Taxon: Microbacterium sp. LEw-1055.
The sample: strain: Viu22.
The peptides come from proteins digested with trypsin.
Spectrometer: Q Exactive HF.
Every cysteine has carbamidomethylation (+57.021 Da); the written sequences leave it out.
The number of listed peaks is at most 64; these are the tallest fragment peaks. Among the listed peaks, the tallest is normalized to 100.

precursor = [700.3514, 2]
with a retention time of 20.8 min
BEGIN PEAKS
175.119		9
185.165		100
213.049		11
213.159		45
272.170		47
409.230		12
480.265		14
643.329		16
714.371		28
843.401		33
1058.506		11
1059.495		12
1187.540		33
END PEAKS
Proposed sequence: LVESQEAYAHPR (prob. 0.99)
Chemical formula: C61H94N18O20
Calculated mass: 1398.6892 Da
Mass error: -0.7 ppm
Observed mass: 1398.688 Da
Residues the ladder does not order: L1-V2, S4-Q5
Fragment assignments:
  175.119 y1
  185.165 a2
  213.159 b2
  272.170 y2
  409.230 y3
  480.265 y4
  643.329 y5
  714.371 y6
  843.401 y7
  1058.506 y9
  1187.540 y10